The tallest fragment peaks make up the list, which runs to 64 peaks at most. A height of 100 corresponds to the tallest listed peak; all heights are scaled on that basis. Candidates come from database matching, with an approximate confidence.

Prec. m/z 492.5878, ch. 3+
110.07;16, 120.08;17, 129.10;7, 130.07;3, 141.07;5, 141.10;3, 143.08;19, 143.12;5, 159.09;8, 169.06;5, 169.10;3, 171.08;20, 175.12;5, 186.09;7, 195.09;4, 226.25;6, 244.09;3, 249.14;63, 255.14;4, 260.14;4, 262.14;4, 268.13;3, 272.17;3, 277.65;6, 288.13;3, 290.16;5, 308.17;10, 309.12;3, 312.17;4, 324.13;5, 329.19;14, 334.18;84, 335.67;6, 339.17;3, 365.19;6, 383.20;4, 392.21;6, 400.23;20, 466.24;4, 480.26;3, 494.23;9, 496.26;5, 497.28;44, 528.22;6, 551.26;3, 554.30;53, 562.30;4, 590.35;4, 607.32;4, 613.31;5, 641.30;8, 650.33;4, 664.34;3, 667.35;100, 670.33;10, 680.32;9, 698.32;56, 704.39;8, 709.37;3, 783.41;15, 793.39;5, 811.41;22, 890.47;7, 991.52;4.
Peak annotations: 129.10 (y1-H2O), 159.09 (Imm-W), 169.06 (b2-NH3), 186.09 (b2), 262.14 (y2), 496.26 (y8^2), 590.35 (y5), 704.39 (y6), 890.47 (y7), 991.52 (y8)
Sequences that fit: {"ANEGLTWNSLKDK": "90%"}
Mods: none
Chemical formula: C64H102N18O22
Mass error: -0.0 ppm
Backbone bonds with an ion: 6 of 12
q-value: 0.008
Precursor neutral mass: 1474.742 Da

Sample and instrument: The proteins were cleaved with trypsin. Mass spectrometer: Orbitrap Exploris 480.